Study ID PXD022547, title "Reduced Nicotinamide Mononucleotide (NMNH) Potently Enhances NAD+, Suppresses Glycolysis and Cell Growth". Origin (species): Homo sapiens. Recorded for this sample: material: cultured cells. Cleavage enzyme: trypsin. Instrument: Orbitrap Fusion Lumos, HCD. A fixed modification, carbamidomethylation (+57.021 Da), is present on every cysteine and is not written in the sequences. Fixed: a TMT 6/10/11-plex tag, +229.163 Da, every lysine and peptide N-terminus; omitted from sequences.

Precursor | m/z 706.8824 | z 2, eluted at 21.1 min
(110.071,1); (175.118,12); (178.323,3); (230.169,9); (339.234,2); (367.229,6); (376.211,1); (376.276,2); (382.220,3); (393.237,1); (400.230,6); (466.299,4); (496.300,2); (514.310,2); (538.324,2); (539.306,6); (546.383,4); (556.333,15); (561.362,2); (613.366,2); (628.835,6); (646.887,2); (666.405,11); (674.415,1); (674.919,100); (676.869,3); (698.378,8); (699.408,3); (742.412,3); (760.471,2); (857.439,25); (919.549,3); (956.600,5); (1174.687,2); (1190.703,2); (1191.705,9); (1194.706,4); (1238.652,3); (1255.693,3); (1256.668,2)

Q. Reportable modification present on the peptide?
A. None.

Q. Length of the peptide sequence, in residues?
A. Peptide length = 9 residues.

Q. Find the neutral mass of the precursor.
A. 1411.750 Da, from (m/z − 1.00728) × 2.

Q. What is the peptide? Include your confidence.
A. HVFEDPQRR
Conf.: firm
Close rivals: none

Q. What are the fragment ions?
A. 175.12 -> y1 | 556.33 -> y4 | 367.23 -> b1 | 466.30 -> b2 | 613.37 -> b3 | 742.41 -> b4 | 857.44 -> b5 | 1238.65 -> b8 | 538.32 -> y4-H2O | 539.31 -> y4-NH3 | 339.23 -> a1 | 698.38 -> prec-NH3++ | 382.22 -> internal-PQR | 110.07 -> Imm-H | 230.17 -> cleaved tag

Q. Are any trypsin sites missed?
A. 1 missed: after R8.